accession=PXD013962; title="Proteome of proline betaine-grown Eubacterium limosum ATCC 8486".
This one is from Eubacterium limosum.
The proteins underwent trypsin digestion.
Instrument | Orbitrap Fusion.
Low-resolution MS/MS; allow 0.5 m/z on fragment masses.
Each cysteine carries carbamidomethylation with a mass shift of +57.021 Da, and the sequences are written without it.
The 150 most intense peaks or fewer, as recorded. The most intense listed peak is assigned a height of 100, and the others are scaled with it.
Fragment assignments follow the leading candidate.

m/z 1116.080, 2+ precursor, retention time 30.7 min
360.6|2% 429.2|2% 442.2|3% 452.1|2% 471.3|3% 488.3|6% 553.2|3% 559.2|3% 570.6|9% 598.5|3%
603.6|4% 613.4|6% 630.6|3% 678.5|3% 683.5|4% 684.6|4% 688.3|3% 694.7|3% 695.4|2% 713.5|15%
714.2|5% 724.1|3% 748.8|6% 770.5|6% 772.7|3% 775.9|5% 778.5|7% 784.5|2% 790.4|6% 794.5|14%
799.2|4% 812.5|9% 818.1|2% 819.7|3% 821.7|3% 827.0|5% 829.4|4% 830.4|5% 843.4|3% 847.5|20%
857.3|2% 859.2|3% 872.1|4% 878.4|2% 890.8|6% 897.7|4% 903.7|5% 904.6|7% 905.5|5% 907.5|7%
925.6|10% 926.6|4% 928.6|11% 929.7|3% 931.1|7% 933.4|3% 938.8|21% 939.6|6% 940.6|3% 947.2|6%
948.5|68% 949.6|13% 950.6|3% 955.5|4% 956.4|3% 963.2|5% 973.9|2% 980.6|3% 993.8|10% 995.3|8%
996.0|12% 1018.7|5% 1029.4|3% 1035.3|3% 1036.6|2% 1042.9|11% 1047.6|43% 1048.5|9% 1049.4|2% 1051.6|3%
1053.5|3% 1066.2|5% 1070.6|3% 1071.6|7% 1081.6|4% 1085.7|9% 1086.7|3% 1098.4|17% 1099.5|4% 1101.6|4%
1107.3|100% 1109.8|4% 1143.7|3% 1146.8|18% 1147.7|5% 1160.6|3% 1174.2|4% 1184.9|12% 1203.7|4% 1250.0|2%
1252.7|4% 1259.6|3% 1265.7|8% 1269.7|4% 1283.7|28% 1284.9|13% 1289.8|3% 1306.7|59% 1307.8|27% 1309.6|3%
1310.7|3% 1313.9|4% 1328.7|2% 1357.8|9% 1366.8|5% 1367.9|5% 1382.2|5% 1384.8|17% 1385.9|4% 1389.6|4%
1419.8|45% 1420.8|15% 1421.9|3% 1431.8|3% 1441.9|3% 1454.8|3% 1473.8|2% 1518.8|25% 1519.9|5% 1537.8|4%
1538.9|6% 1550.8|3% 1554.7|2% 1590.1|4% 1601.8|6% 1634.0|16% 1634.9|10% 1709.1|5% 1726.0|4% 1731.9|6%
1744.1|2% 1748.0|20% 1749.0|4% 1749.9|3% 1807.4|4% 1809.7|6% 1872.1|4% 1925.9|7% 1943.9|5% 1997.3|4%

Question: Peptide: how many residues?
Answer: 21 residues.

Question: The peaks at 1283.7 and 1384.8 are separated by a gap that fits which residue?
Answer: Gap: 101.1 | Match: threonine (T) | Residue mass: 101.0

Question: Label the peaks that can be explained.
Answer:
488.3: y5
790.4: y8 +CAA
847.5: y9 +G
948.5: y10 +T
1047.6: y11 +V
1146.8: y12 +V
1306.7: y13 +C
1419.8: y14 +I
1518.8: y15 +V
1634.0: y16 +D
1748.0: y17 +N
938.8: y18^2+ +K
995.3: y19^2+ +I
598.5: b5
713.5: b6 +D
812.5: b7 +V
925.6: b8 +I
1085.7: b9 +C
1283.7: b11 +VV
1384.8: b12 +T
1441.9: b13 +G
1601.8: b14 +C
1744.1: b16 +AA
1872.1: b17 +Q
613.4: y7-NH3
830.4: y9-NH3
695.4: b6-H2O
794.5: b7-H2O
907.5: b8-H2O
1265.7: b11-H2O
1366.8: b12-H2O
1367.9: b12-NH3
1726.0: b16-H2O
570.6: a5
784.5: a7
897.7: a8
1107.3: parent-H2O^2+
926.6: b8 M+1
949.6: y10 M+1
1048.5: y11 M+1
1086.7: b9 M+1
1147.7: y12 M+1
1307.8: y13 M+1
1385.9: b12 M+1
1420.8: y14 M+1
1519.9: y15 M+1
1634.9: y16 M+1
1749.0: y17 M+1

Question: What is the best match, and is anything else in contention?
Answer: ELIKNDVICVVTGCAAQAAAK
Estimated probability: 99%

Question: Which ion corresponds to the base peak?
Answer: Identity of m/z 1107.3: parent-H2O^2+ - the whole peptide after loss of water.

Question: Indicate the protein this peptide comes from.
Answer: Carbon monoxide dehydrogenase (cooS, A0AAC9W304), residues 469 to 489; number of other genes with the same peptide: 1.